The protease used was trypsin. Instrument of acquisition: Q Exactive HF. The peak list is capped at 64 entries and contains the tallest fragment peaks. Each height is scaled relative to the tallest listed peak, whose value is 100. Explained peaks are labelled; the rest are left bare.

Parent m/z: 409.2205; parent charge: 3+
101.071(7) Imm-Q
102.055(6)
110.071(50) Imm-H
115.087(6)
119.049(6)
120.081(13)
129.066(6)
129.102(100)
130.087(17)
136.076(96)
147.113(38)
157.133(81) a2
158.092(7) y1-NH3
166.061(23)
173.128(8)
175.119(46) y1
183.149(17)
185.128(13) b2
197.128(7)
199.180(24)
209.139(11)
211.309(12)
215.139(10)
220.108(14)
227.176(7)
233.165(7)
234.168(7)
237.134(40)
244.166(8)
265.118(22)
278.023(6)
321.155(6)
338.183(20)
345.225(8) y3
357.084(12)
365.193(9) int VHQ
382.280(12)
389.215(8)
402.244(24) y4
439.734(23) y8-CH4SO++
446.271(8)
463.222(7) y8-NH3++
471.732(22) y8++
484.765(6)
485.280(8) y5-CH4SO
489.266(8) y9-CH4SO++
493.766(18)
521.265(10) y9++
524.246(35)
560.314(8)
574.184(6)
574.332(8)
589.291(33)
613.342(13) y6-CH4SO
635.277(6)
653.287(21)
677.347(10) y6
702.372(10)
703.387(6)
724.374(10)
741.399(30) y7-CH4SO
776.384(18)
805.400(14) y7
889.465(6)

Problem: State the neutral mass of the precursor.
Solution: It is 1224.640 Da, since (m/z − 1.00728) × 3 gives that value.

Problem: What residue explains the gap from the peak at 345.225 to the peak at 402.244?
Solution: Difference 57.019, in line with glycine (G) (residue mass 57.021).

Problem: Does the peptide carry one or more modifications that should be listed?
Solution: Yes, the following: oxidation on M7.

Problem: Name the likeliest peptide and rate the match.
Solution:
1. AIVHQQM[Oxidation]GGLR	secure

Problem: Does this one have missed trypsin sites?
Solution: None present.

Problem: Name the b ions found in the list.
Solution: b2.

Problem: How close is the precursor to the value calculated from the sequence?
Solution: Calculated m/z 409.2205 implies an error of 0.0 ppm.

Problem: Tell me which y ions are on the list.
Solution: y1, y3, y4, y6, y7, y8 and y9.